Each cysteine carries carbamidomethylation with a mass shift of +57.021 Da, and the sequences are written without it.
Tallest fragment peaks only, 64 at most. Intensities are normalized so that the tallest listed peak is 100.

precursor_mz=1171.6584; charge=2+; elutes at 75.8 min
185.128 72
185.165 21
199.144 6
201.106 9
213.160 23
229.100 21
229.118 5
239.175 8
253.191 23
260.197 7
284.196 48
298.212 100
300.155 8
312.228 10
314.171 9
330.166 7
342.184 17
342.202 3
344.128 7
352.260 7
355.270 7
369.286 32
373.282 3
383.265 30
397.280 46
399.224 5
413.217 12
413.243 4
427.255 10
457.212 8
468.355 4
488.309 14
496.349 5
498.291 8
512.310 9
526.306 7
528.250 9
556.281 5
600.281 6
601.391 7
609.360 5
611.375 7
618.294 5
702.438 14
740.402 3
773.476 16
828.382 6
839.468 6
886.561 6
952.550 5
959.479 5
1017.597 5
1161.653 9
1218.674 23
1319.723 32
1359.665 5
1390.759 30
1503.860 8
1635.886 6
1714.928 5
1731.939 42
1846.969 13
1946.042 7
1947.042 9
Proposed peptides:
1. IALVVDPMLATGGSMIATLDLLK [0.99]
PTMs: none
Calculated monoisotopic mass: 2341.3001 Da
Precursor error: +0.9 ppm
Cleavages seen: 18 of 22
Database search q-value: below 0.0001
From protein: Uracil phosphoribosyltransferase (upp, B6EJU2)
Location: 125-147
Observed mass: 2341.302 Da
Residues the ladder does not order: I1-A2, P7-M8, G13-S14, L22-K23
Labelled peaks:
185.128 72 b2
185.165 21 int(LV-CO)
199.144 6 int(VV)
201.106 9 int(PM-CO)
213.160 23 int(LV)
229.100 21 int(PM)
229.118 5 int(LD)
239.175 8 none
253.191 23 none
260.197 7 y2
284.196 48 int(ALV)
298.212 100 b3
300.155 8 none
312.228 10 int(LVV)
314.171 9 int(VVD)
330.166 7 int(TLD)
342.184 17 int(PML)
342.202 3 int(LDL)
344.128 7 int(DPM)
352.260 7 none
355.270 7 y3-H2O
369.286 32 a4
373.282 3 y3
383.265 30 int(ALVV)
397.280 46 b4
399.224 5 none
413.217 12 none
413.243 4 none
427.255 10 int(LVVD)
457.212 8 int(DPML)
468.355 4 a5
488.309 14 y4
496.349 5 b5
498.291 8 none
512.310 9 none
526.306 7 none
528.250 9 none
556.281 5 none
600.281 6 none
601.391 7 y5
609.360 5 none
611.375 7 b6
618.294 5 none
702.438 14 y6
740.402 3 none
773.476 16 y7
828.382 6 none
839.468 6 b8
886.561 6 y8
952.550 5 b9
959.479 5 none
1017.597 5 y9
1161.653 9 y11
1218.674 23 y12
1319.723 32 y13
1359.665 5 none
1390.759 30 y14
1503.860 8 none
1635.886 6 none
1714.928 5 none
1731.939 42 y17
1846.969 13 y18
1946.042 7 y19
1947.042 9 y19 M+1

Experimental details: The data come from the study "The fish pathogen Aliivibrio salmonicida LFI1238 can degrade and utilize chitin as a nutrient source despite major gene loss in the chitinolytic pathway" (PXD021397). The biological source of the sample is Aliivibrio salmonicida LFI1238. Sample conditions: strain: LFI1238; medium: minimal medium with 1% beta-chitin as sole carbon source; time: mid-exponential phase. Cleavage enzyme: trypsin. Fragment spectra were generated by HCD and measured on Q Exactive.